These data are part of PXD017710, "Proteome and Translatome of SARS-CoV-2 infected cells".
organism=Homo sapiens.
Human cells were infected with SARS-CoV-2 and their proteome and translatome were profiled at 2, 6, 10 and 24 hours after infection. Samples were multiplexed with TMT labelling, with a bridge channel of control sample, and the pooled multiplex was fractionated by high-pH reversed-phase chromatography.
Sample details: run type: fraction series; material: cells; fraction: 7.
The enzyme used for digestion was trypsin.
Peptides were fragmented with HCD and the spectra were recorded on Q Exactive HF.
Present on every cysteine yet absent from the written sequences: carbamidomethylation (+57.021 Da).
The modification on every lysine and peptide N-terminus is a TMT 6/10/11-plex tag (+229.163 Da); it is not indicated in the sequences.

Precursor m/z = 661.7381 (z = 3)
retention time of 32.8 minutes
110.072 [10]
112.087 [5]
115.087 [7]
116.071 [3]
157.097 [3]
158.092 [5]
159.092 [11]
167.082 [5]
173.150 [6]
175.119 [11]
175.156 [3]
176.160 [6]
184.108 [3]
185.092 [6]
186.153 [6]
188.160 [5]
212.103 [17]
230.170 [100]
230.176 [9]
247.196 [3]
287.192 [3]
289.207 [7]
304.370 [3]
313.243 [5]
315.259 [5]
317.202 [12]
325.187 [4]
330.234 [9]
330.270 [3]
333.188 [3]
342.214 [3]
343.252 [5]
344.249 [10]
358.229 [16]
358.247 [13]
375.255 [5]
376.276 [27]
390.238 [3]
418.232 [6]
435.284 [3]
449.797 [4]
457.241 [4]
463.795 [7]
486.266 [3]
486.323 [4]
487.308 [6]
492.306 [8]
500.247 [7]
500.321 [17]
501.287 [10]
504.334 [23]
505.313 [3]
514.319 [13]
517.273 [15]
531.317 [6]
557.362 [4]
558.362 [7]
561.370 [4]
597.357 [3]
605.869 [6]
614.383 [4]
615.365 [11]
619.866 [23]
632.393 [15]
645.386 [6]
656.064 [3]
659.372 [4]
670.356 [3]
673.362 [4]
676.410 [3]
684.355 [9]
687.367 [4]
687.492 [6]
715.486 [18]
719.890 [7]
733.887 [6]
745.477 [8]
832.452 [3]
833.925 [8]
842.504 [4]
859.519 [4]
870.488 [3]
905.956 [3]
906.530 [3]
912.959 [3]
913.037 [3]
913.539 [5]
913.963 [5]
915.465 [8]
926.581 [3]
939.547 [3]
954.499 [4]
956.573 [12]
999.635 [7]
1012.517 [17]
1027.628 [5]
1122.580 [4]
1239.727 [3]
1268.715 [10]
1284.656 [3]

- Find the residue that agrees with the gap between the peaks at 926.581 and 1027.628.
  Here the gap is 101.047, a match for threonine (T) with its residue mass of 101.048.

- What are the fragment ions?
  230.17 = tag ion; 376.28 = y1; 619.87 = b8²⁺; 504.33 = y2; 715.49 = b2; 212.10 = internal-PGG; 358.23 = b1; 632.39 = y3; 514.32 = b6²⁺; 358.25 = b2²⁺; 956.57 = y6; 615.37 = y3-NH3; 1268.72 = y10; 330.23 = a1; 745.48 = y4; 463.80 = b5²⁺; 999.64 = a6; 687.49 = a2; 487.31 = y2-NH3; 1027.63 = b6; 859.52 = y5; 486.32 = y2-H2O; 325.19 = internal-PNL; 614.38 = y3-H2O; 939.55 = y6-NH3; 505.31 = b6-H2O²⁺; 676.41 = b9²⁺; 656.06 = prec-NH3³⁺; 926.58 = b5; 435.28 = b4²⁺

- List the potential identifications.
  QKPGGTPNLQQK
ID confidence: 0.99
Likely co-fragmented peptide: SPSWQRPNQGVPSTGR (3+, m/z 661.68): 175.12 = y1; 333.19 = y3; 501.29 = b3; 517.27 = y5; 673.36 = y7; 687.37 = b4; 915.47 = y9; 1012.52 = y10